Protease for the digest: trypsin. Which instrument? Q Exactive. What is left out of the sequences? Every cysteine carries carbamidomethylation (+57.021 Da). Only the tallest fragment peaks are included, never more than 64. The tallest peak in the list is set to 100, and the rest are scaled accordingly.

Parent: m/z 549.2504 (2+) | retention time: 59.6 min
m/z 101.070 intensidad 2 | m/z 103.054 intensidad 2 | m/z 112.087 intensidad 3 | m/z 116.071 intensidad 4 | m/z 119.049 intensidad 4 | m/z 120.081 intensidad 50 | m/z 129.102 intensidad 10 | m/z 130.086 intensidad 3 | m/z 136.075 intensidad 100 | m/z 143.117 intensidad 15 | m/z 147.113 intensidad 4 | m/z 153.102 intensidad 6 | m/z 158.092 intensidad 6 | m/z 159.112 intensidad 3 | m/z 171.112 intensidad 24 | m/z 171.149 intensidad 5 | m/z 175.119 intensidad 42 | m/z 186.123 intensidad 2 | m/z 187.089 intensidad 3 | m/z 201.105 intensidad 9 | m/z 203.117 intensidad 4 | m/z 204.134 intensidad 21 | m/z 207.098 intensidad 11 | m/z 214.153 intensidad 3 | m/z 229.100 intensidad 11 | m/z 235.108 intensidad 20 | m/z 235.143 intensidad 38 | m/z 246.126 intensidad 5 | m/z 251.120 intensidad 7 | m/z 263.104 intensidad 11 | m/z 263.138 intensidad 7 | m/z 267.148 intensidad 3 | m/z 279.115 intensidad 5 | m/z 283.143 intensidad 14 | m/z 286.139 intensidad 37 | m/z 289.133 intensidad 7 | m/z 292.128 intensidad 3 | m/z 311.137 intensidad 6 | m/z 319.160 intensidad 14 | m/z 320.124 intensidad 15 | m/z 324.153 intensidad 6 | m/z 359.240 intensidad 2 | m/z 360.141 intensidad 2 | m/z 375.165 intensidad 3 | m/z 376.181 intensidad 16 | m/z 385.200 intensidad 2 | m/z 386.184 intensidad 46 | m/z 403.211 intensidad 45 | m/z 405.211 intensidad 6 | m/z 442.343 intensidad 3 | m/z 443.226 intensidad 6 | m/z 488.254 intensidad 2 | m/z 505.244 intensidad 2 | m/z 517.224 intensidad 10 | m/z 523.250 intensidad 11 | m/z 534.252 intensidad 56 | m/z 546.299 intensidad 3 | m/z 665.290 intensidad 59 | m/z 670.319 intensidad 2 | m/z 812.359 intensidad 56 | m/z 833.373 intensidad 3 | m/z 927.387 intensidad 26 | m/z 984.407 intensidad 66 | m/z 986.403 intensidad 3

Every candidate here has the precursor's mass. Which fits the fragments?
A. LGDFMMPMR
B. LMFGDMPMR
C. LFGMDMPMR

Best fit: A

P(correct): 0.99
Annotated peaks: {"175.119": "y1", "403.211": "y3", "534.252": "y4", "665.290": "y5", "812.359": "y6", "927.387": "y7", "984.407": "y8", "171.112": "b2", "286.139": "b3", "158.092": "y1-NH3", "289.133": "y2-NH3", "385.200": "y3-H2O", "386.184": "y3-NH3", "517.224": "y4-NH3", "153.102": "b2-H2O", "143.117": "a2", "201.105": "internal MP-CO", "229.100": "internal MP", "235.108": "internal DF-CO", "251.120": "internal FM-CO", "263.104": "internal DF", "279.115": "internal FM", "320.124": "internal GDF", "360.141": "internal MMP", "112.087": "R-NH3 immonium", "120.081": "F immonium"}